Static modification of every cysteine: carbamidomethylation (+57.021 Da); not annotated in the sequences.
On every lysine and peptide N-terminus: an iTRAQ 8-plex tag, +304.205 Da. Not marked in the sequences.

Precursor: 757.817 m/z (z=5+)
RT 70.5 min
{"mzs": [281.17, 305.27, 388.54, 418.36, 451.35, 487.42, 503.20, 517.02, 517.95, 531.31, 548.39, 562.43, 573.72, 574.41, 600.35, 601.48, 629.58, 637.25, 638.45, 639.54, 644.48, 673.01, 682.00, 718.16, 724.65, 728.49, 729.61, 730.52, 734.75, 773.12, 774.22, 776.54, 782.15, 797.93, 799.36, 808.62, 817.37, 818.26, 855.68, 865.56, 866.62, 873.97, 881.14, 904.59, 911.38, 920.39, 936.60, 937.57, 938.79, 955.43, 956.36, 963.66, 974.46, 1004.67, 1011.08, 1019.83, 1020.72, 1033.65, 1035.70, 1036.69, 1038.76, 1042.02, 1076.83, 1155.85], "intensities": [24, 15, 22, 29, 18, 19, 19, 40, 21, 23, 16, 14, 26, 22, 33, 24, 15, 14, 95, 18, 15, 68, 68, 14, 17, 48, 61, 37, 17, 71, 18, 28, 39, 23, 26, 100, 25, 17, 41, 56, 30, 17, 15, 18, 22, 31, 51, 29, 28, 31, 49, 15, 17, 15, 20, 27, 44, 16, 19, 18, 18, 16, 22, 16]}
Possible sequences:
* RAEDQELESLSAIEAELEKVAHQLQALR - secure
Molecular formula: C149[13C]14H274N46[15N]2O54
Bonds covered: 18 of 27
Order taken from the database: R1-D4, L7-E8, E14-A15, L17-E18, Q25-R28
Peak identities:
638.45,b8++
682.00,b9++
865.56,y7
936.60,y8
728.49,y6
855.68,y12++
782.15,b11++
600.35,y5
920.39,y13++
866.62,y7 13C
937.57,y8 13C
776.54,b4
817.37,b12++
1076.83,y16++
487.42,y4
1035.70,y9
904.59,b5
1038.76,b16++
734.75,y10++
873.97,b13++
974.46,b21+++ or b15++
1155.85,y18++
1033.65,b6

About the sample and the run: The specimen is from Rattus rattus. Sample conditions: material: INS-1E insulinoma cells; strain: INS-1E. The sample was digested using trypsin. For these measurements the instrument was LTQ Orbitrap Velos and fragmentation was done by CID. The fragment scans are low resolution (about ±0.5 m/z).